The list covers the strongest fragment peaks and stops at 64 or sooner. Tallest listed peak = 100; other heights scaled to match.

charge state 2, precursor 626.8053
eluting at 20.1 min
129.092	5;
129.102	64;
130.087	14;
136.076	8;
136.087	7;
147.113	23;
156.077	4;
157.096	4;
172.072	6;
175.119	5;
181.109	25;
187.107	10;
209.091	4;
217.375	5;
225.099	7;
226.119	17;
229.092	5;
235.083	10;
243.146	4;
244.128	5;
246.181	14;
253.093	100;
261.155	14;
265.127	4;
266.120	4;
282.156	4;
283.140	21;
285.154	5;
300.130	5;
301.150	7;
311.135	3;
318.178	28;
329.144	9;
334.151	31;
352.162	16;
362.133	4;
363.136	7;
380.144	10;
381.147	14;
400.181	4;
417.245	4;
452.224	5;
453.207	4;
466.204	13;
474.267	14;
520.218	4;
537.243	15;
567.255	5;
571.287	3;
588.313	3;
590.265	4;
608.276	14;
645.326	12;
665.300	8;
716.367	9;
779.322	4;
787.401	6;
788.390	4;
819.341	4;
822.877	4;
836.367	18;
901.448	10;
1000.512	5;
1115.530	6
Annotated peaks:
  147.11 y1+ +K
  261.16 y2+ +N
  318.18 y3+ +G
  417.25 y4+ +V
  474.27 y5+ +G
  588.31 y6+ +N
  645.33 y7+ +G
  716.37 y8+ +A
  787.40 y9+ +A
  901.45 y10+ +N
  1000.51 y11+ +V
  1115.53 y12+ +D
  253.09 b2+ +HD
  352.16 b3+ +V
  466.20 b4+ +N
  537.24 b5+ +A
  608.28 b6+ +A
  665.30 b7+ +G
  836.37 b9+ +NG
  129.10 y1-H2O+
  130.09 y1-NH3+
  243.15 y2-H2O+
  244.13 y2-NH3+
  301.15 y3-NH3+
  571.29 y6-NH3+
  235.08 b2-H2O+
  334.15 b3-H2O+
  520.22 b5-NH3+
  590.27 b6-H2O+
  819.34 b9-NH3+
  225.10 a2+
  157.10 internal-GV
  172.07 internal-GN
  229.09 internal-GNG
  285.15 internal-VNA
  300.13 internal-AGNG
  329.14 internal-DVN
  400.18 internal-DVNA
Candidate: HDVNAAGNGVGNK (very high)
Theoretical neutral mass: 1251.5956 Da; Precursor mass error: +0.3 ppm; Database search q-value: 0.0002; Precursor neutral mass: 1251.596 Da; Cleavage: one end was not made by the enzyme

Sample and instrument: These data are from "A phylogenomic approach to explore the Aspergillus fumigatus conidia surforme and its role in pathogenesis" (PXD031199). Conditions of this sample: material: conidial surface peptides (trypsin shaving); medium: potato dextrose agar. Proteins were proteolysed with trypsin. Data were collected on Q Exactive HF.